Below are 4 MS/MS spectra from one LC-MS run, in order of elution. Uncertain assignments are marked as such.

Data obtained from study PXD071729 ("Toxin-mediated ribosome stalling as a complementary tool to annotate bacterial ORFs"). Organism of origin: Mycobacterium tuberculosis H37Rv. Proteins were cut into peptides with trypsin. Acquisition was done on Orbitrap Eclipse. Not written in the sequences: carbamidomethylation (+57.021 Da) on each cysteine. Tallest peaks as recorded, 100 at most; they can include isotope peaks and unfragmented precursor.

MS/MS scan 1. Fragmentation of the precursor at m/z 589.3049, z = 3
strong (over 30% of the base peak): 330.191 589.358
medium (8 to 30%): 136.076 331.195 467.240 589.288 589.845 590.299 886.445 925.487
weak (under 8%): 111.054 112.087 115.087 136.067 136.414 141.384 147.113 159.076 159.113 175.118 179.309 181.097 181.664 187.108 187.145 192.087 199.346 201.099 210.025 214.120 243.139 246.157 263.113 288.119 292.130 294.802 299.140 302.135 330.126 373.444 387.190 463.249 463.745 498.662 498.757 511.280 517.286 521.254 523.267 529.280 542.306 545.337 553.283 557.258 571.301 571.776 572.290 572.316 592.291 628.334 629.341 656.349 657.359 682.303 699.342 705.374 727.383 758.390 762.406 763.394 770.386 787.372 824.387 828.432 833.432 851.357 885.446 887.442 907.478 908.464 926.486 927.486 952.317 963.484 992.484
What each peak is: 175.118 is y1 +R; 542.306 is y6; 656.349 is y7 +N; 727.383 is y8 +A; 828.432 is y9 +T; 925.487 is y10 +P; 463.249 is y10^2; 498.757 is y11^2 +A; 214.120 is b2 +VN; 557.258 is b6; 699.342 is b8 +AA; 770.386 is b9 +A; 907.478 is y10-18; 908.464 is y10-17; 682.303 is b8-17; 824.387 is b10-17; 112.087 is R-17 immonium; 926.486 is y10 isotope; 927.486 is y10 2nd isotope
Assignment: VNASQGAAAAPTANGPGGVR (fairly high, 90%)
Mass error: +3.5 ppm; Protein's organism: Mycobacterium tuberculosis; Residues the ladder does not order: V1-N2, A3-G6, G15-V19
Apparently also in the isolation window: SVDTALAAM(ox)QR/2 at m/z 589.80, with 187.108 is b2; 302.135 is b3; 521.254 is y4; 592.291 is y5; 705.374 is y6; 992.484 is y9

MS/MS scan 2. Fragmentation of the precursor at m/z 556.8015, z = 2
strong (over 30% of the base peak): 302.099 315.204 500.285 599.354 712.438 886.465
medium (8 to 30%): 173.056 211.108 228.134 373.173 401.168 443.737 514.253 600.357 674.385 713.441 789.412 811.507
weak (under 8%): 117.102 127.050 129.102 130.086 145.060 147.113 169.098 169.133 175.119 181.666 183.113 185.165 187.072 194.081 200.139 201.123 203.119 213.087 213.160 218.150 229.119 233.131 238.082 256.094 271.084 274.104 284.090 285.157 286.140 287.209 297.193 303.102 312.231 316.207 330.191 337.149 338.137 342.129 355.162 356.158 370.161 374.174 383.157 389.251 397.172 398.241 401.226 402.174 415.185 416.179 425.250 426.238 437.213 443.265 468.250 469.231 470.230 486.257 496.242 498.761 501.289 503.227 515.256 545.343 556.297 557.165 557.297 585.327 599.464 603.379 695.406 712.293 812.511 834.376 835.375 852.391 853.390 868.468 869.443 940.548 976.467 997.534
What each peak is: 175.119 is y1 +R; 599.354 is y5; 229.119 is b2 +LD; 514.253 is b5 +VGE; 211.108 is b2-18; 496.242 is b5-18; 201.123 is a2; 486.257 is a5; 515.256 is b5 isotope; 600.357 is y5 isotope
Assignment: LDVGEPVLDR (medium, 70%)

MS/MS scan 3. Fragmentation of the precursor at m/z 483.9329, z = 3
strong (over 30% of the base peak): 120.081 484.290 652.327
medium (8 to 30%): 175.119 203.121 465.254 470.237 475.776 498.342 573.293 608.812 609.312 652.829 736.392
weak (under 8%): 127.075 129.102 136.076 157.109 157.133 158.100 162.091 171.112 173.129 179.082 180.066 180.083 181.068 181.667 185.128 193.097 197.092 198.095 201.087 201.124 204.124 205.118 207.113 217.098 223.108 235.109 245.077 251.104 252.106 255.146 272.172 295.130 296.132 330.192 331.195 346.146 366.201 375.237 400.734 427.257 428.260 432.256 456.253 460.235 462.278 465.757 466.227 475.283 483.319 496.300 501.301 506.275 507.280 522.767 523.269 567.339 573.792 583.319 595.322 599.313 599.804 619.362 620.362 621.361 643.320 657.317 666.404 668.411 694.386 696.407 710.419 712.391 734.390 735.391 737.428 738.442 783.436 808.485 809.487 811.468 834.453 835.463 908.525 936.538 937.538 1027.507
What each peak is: 175.119 is y1 +R; 496.300 is y4 +LHA; 567.339 is y5 +A; 666.404 is y6 +V; 808.485 is y8 +AA; 936.538 is y10 +GA; 185.128 is b2 +IA; 157.109 is y1-18; 157.133 is a2; 809.487 is y8 isotope; 937.538 is y10 isotope
Assignment: IAEAEGAAAVALHAR (fairly high, 90%)
Mass error: +2.3 ppm; Protein's organism: Mycobacterium tuberculosis; Residues the ladder does not order: I1-A2, E3-E5, G6-A7, L12-A14
Apparently also in the isolation window: RTPDLLPR/2 at m/z 484.29, with 272.172 is y2; 470.237 is b4; 498.342 is y4; 583.319 is b5; 696.407 is b6; 710.419 is y6; 811.468 is y7

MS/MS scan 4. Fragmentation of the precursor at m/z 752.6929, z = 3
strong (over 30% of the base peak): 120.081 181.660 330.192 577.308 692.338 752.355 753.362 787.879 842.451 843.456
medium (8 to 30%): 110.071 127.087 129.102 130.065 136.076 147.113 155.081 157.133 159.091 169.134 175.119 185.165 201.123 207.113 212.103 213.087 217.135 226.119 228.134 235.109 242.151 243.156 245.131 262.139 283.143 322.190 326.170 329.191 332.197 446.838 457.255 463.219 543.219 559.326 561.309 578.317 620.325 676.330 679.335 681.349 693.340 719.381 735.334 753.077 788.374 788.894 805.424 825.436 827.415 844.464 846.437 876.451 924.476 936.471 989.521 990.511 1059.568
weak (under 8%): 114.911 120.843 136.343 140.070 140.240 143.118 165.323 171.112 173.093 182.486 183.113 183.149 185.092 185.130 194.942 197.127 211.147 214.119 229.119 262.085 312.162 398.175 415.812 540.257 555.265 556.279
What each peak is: 175.119 is y1 +R; 329.191 is y3 +PG; 577.308 is y5 +FT; 692.338 is y6 +D; 805.424 is y7 +L; 876.451 is y8 +A; 989.521 is y9 +L; 245.131 is b2 +LM; 555.265 is b4 +YF; 312.162 is y3-17; 207.113 is y4-17^2; 217.135 is a2; 326.170 is internal-PDL; 120.081 is F immonium; 136.076 is Y immonium; 578.317 is y5 isotope; 693.340 is y6 isotope
Assignment: LMYFANEADPDLALDFTPGR (fairly high, 90%)
Mass error: +0.0 ppm; Protein's organism: Mycobacterium tuberculosis; Residues the ladder does not order: L1-M2, Y3-F4, A5-D11, F16-T17, P18-G19